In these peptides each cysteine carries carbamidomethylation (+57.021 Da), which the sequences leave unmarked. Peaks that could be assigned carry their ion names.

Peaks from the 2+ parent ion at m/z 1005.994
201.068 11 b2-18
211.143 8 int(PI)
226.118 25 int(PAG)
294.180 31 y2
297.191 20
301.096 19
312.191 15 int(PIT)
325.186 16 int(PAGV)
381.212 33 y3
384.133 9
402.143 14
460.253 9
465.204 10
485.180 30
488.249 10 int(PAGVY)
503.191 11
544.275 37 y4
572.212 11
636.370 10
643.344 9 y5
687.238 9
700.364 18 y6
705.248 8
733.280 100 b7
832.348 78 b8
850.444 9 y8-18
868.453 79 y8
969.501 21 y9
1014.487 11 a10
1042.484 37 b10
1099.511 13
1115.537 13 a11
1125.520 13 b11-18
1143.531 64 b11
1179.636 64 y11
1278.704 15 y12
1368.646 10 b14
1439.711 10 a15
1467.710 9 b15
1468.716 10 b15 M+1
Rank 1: M(+15.99)AQTTSD(-18.01)VPITPAGVYSFK, 0.35; or M(+15.99)AQTTS(-18.01)DVPITPAGVYSFK, 0.25; or M(+15.99)AQT(-18.01)TSDVPITPAGVYSFK, 0.15; or M(+15.99)AQTT(-18.01)SDVPITPAGVYSFK, 0.15
From protein: Outer membrane protein beta-barrel domain-containing protein (Fjoh_1311, A5FKD0); Protein's organism: Flavobacterium johnsoniae; Precursor neutral mass: 2009.973 Da

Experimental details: Organism of origin: Flavobacterium johnsoniae UW101. Experimental condition: strain: UW101; extract: SDS-PAGE gel bands, trypsin digest. Cleavage enzyme: trypsin. The data come from Orbitrap Fusion Lumos.